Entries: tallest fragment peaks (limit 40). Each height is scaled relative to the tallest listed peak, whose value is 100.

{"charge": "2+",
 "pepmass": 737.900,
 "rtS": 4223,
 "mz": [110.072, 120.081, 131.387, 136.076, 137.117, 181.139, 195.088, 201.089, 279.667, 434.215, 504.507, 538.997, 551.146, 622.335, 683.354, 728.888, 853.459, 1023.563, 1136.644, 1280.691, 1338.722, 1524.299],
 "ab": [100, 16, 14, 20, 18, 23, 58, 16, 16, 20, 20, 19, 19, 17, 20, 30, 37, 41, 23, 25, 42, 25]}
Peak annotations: 181.139 = y1 +R(+6.02), 683.354 = y7, 853.459 = y9 +GL, 1023.563 = y11 +GL, 1136.644 = y12 +L, 1280.691 = y14 +GS, 195.088 = b2 +HG, 622.335 = b7, 434.215 = b5-H2O, 728.888 = parent-H2O²⁺, 110.072 = immonium H
Candidate sequences:
1. HGGSLGLGLAAMGTAR(+6.02) (90%)
PTMs: a heavy SILAC label on R16 | Chemical formula: C55[13C]6H105N21O19S | Monoisotopic mass: 1473.7818 Da | Bond coverage: 6 of 15 | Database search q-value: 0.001 | Protein: 26S proteasome non-ATPase regulatory subunit 1 (PSMD1, Q99460) | Species: Homo sapiens | Observed mass: 1473.785 Da | Order not fixed by the main ion series: H1-G2, G3-S4, G6-L7, G8-L9, A10-A15

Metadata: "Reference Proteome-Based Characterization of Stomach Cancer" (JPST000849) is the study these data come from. This one is from Homo sapiens. Sample details: strain: SNU-1; material: cells; health: stomach cancer; fraction: fraction 7. The sample was digested using trypsin. Precursors were fragmented using HCD; instrument: Q Exactive.